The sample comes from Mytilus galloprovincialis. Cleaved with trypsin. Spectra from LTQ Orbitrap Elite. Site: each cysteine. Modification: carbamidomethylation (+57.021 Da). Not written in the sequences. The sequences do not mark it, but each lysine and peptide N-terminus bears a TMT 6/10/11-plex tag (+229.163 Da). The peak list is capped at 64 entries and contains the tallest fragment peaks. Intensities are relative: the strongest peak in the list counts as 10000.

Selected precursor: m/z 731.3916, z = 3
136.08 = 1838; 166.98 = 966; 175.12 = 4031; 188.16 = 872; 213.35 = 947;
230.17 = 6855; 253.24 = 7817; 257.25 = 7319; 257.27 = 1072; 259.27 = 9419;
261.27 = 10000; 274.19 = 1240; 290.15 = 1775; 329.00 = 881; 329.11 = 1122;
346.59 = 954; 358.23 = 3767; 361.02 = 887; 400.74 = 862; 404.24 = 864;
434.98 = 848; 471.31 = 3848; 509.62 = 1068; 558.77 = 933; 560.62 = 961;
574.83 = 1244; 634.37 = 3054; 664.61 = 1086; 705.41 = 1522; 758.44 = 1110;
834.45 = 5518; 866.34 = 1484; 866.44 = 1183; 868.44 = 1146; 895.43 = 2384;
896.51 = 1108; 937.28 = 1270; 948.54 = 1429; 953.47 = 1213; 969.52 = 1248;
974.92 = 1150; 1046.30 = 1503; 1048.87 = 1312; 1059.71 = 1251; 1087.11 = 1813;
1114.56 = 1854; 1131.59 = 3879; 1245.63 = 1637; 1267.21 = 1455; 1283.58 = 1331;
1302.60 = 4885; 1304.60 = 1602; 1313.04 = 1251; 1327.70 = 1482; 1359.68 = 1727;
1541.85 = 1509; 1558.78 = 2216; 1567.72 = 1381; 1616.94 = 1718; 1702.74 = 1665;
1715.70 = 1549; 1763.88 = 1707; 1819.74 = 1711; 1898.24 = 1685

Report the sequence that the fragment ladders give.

The precursor ion (m/z 731.3916, charge 3+) has a neutral mass of 2191.153 Da.

y series from the C-terminal end, starting value H2O + H+ (19.018):
y1 175.12: +156.10 = R
y2 290.15: +115.03 = D
y? 1131.59: +841.44 = an open gap
y? 1245.63: +114.04 = N
y? 1558.78: +313.15 = an open gap
From: last y ion; to: whole peptide (MH+); difference: 633.38 = an open gap

Reading the b ions from the N-terminus, with a proton (1.007) as the start:
b1 358.23: +357.22 = Q with the terminal +229.16
b2 471.31: +113.08 = L/I
b3 634.37: +163.06 = Y
b4 705.41: +71.04 = A
b5 834.45: +129.04 = E

Given the precursor mass, the b ion at 834.45 and the y ion at 1245.63 break bonds that are 113.09 apart: L/I

These steps get as far as QLYAELN[841.44 Da]DR, leaving the gaps open. Mass does not tell L from I, so L stands for either.

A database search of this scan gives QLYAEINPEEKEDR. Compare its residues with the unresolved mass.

Gap 841.44 -> PEEK[TMT6plex]E (841.438)
Whole peptide: calculated 2191.153 Da, measured 2191.153.

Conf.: 0.99
Peak labels: 136.08 -> immonium Y; 175.12 -> y(1); 230.17 -> intact tag; 290.15 -> y(2); 358.23 -> b(1); 471.31 -> b(2); 634.37 -> b(3); 705.41 -> b(4); 758.44 -> y(4)-H2O; 834.45 -> b(5); 1114.56 -> y(7)-NH3; 1131.59 -> y(7); 1245.63 -> y(8); 1558.78 -> y(11)